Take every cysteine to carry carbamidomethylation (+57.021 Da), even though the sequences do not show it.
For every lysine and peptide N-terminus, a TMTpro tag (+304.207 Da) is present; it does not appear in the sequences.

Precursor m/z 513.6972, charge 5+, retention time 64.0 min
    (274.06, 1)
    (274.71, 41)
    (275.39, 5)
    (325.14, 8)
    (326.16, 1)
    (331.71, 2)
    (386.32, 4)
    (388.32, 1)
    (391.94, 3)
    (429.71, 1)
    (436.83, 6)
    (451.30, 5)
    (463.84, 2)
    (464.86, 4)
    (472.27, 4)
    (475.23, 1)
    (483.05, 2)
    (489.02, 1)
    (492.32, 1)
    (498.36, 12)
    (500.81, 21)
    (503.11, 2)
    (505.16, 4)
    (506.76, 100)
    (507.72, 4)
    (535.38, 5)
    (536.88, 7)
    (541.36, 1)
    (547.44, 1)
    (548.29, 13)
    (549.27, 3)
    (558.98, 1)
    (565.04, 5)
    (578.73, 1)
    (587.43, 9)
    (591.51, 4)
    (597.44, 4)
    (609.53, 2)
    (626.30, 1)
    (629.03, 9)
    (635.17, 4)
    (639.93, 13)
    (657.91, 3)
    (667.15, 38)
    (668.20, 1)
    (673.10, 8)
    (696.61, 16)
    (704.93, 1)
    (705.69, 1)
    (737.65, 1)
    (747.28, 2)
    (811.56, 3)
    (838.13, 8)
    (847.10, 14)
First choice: VAPEEHPTLLTEAPLNPK
Chance of being right: 0.99
Close rivals: none
Modifications: only the fixed ones; Chemical formula: C104[13C]14H192N24[15N]4O34; Theoretical neutral mass: 2563.4507 Da; Precursor error: -0.4 ppm; Bond coverage: 8 of 17; Measured neutral mass: 2563.450 Da
Peak labels: 451.30 [y1] | 548.29 [y2] | 274.71 [y2²⁺] | 331.71 [y3²⁺] | 436.83 [y5²⁺] | 472.27 [y6²⁺] | 536.88 [y7²⁺] | 587.43 [y8²⁺] | 639.93 [b9²⁺] | 696.61 [b10²⁺] | 811.56 [b12²⁺] | 847.10 [b13²⁺] | 838.13 [b13-H2O²⁺] | 549.27 [y2 isotope]

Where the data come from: The sample material stems from Homo sapiens. Proteolysis was carried out with trypsin. Mass spectrometer: Orbitrap Fusion Lumos. Fragmentation method: CID. MS2 resolution: low (0.5 m/z tolerance).